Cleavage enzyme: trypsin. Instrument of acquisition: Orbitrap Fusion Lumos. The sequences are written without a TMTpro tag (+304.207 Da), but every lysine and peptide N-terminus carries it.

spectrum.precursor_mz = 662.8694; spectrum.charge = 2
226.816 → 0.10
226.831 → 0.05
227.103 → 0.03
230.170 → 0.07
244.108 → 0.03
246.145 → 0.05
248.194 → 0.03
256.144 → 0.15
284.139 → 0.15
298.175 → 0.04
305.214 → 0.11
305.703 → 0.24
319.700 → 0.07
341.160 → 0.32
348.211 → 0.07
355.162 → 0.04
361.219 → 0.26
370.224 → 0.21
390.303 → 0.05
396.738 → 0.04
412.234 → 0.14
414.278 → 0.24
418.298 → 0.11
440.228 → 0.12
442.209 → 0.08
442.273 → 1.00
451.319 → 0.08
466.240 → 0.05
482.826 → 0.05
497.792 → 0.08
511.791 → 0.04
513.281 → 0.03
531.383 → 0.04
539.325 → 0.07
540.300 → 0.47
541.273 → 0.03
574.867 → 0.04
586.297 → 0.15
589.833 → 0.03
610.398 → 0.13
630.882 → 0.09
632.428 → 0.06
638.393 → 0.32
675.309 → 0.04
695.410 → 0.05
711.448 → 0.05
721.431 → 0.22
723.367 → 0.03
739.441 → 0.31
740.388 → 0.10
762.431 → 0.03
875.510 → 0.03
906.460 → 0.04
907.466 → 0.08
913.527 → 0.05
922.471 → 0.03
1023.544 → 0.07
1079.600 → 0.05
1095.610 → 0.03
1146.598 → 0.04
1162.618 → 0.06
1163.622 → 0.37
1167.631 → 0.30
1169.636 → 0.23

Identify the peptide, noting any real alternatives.
HPVTPWGVQ
Assignment confidence: very strong, 99%
Also possible: -

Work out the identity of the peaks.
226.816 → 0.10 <unassigned>
226.831 → 0.05 <unassigned>
227.103 → 0.03 <unassigned>
230.170 → 0.07 <unassigned>
244.108 → 0.03 <internal-WG>
246.145 → 0.05 <y2>
248.194 → 0.03 <unassigned>
256.144 → 0.15 <internal-PW-CO>
284.139 → 0.15 <internal-PW>
298.175 → 0.04 <internal-PVT>
305.214 → 0.11 <tag ion>
305.703 → 0.24 <unassigned>
319.700 → 0.07 <unassigned>
341.160 → 0.32 <internal-PWG>
348.211 → 0.07 <unassigned>
355.162 → 0.04 <unassigned>
361.219 → 0.26 <b4-H2O++>
370.224 → 0.21 <b4++>
390.303 → 0.05 <unassigned>
396.738 → 0.04 <unassigned>
412.234 → 0.14 <unassigned>
414.278 → 0.24 <a1>
418.298 → 0.11 <unassigned>
440.228 → 0.12 <internal-PWGV>
442.209 → 0.08 <internal-TPWG>
442.273 → 1.00 <b1>
451.319 → 0.08 <unassigned>
466.240 → 0.05 <unassigned>
482.826 → 0.05 <unassigned>
497.792 → 0.08 <unassigned>
511.791 → 0.04 <b6++>
513.281 → 0.03 <unassigned>
531.383 → 0.04 <unassigned>
539.325 → 0.07 <b2>
540.300 → 0.47 <b7++>
541.273 → 0.03 <unassigned>
574.867 → 0.04 <unassigned>
586.297 → 0.15 <y5>
589.833 → 0.03 <b8++>
610.398 → 0.13 <a3>
630.882 → 0.09 <unassigned>
632.428 → 0.06 <unassigned>
638.393 → 0.32 <b3>
675.309 → 0.04 <unassigned>
695.410 → 0.05 <unassigned>
711.448 → 0.05 <a4>
721.431 → 0.22 <b4-H2O>
723.367 → 0.03 <unassigned>
739.441 → 0.31 <b4>
740.388 → 0.10 <unassigned>
762.431 → 0.03 <unassigned>
875.510 → 0.03 <unassigned>
906.460 → 0.04 <unassigned>
907.466 → 0.08 <unassigned>
913.527 → 0.05 <unassigned>
922.471 → 0.03 <unassigned>
1023.544 → 0.07 <unassigned>
1079.600 → 0.05 <b7>
1095.610 → 0.03 <unassigned>
1146.598 → 0.04 <unassigned>
1162.618 → 0.06 <unassigned>
1163.622 → 0.37 <unassigned>
1167.631 → 0.30 <unassigned>
1169.636 → 0.23 <unassigned>

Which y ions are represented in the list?
y2 and y5.

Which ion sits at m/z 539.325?
The ion b2 accounts for m/z 539.325: the first 2 residues (HP), charge 1+.